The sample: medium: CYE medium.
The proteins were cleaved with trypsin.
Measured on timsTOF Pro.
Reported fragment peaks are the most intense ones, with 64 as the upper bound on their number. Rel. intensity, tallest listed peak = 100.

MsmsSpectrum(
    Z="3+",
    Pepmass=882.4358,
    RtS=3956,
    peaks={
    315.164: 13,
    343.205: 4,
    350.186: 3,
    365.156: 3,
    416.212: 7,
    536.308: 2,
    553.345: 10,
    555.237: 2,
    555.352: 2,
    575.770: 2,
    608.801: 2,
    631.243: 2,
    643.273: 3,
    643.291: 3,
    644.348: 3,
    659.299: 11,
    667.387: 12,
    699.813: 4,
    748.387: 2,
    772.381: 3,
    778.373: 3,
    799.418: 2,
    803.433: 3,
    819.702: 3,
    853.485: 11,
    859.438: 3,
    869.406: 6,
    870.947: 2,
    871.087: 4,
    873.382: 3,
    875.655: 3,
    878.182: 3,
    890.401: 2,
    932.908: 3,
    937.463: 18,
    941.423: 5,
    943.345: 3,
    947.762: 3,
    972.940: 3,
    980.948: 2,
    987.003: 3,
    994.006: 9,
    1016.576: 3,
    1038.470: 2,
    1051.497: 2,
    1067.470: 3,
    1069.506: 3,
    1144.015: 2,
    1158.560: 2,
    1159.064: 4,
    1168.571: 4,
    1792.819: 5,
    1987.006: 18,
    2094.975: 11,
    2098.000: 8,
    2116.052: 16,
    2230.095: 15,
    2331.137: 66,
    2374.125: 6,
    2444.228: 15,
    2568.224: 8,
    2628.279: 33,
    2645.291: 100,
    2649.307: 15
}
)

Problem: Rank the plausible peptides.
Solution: {"SNITNELNYTVHENYSVNPIAPR": "99%"}

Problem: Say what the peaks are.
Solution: 343.205 y3 | 553.345 y5 | 667.387 y6 | 853.485 y8 | 748.387 y13++ | 937.463 y16++ | 1987.006 y17 | 994.006 y17++ | 2116.052 y18 | 2230.095 y19 | 2331.137 y20 | 2444.228 y21 | 315.164 b3 | 416.212 b4 | 659.299 b6 | 772.381 b7 | 1792.819 b15 | 2374.125 b21 | 2098.000 y18-H2O | 869.406 b8-NH3 | 980.948 b17-H2O++ | 1038.470 b18-NH3++ | 2645.291 precursor

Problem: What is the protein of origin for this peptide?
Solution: TonB-dependent receptor (BKM63_12400, A0A1J7BRK4), residues 741 to 763 (shared; other genes: 1).

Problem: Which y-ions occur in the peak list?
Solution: y3, y5, y6, y8, y13, y16, y17, y18, y19, y20 and y21.